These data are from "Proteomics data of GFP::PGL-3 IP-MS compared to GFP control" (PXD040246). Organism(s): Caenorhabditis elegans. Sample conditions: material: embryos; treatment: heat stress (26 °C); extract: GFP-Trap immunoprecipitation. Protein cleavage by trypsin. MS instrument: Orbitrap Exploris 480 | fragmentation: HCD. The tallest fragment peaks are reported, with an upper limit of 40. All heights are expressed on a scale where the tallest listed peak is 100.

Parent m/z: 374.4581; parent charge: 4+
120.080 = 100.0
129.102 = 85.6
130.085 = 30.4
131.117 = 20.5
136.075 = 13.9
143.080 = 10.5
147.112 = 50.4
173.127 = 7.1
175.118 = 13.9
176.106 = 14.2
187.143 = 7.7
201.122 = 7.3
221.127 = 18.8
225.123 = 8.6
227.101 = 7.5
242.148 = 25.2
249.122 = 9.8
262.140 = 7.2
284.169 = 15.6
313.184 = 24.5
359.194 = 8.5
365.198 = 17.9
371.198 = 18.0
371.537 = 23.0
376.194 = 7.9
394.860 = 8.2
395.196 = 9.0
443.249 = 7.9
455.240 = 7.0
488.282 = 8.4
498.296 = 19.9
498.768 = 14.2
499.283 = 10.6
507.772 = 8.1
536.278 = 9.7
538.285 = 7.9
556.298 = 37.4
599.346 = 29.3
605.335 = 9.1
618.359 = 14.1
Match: LQAAPEC[Carbamidomethyl]HSLLKK
Confidence: confident, 99%
Other possibilities: none found
Mods: carbamidomethylation on C7; Elemental formula: C65H111N19O19S; Theoretical neutral mass: 1493.8024 Da; Species: Caenorhabditis elegans
Peak annotations: [(129.10, "y1-18"), (147.11, "y1"), (556.30, "y9^2"), (130.09, "y1-17"), (242.15, "b2"), (313.18, "b3"), (371.20, "y9^3"), (498.77, "y8-18^2"), (225.12, "b2-17"), (507.77, "y8^2"), (443.25, "y7^2")]